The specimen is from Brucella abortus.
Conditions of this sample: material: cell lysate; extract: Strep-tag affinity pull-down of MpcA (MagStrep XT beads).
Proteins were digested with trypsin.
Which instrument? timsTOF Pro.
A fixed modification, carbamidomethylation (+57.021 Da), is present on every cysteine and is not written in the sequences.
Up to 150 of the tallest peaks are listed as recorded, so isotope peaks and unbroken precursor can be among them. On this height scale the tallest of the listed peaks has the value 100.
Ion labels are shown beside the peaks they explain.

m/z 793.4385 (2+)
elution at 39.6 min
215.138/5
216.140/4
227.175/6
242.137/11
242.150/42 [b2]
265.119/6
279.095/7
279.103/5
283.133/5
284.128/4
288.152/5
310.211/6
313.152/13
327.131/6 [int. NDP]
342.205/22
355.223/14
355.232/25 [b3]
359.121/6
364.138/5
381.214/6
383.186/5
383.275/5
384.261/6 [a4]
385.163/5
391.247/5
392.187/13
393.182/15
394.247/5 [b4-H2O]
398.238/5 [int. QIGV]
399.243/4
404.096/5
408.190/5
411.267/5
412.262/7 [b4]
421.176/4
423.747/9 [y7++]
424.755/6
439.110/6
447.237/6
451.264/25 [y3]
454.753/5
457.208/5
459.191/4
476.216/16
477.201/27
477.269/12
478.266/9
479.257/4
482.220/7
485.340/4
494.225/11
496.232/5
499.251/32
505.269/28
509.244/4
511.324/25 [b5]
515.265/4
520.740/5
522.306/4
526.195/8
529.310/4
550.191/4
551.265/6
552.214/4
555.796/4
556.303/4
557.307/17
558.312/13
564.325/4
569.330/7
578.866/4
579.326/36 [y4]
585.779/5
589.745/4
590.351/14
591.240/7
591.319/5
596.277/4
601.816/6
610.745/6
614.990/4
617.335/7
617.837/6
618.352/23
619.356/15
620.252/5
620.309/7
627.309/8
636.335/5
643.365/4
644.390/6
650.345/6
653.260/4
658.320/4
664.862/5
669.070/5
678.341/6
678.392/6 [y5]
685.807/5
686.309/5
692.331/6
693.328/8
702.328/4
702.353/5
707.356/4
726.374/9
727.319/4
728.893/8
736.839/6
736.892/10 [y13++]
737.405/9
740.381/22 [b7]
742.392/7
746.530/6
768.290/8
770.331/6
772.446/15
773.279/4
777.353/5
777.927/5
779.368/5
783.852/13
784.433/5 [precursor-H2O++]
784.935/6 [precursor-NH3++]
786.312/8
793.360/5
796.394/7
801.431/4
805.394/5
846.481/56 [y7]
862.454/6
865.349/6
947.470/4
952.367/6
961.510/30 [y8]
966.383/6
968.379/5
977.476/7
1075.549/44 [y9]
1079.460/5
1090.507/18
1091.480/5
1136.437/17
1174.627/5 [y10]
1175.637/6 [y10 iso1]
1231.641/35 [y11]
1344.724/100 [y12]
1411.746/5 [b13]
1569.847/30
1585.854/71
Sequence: LQIGVNDPAVQYLR
Estimated probability: 99%
Formula: C71H116N20O21 | Calculated mass: 1584.8624 Da | Precursor error: +0.0 ppm | Bond coverage: 11 of 13 | Source protein: Peptidoglycan-binding protein, hypothetical (BruAb1_0779, Q57DY7) | Protein positions: 110-123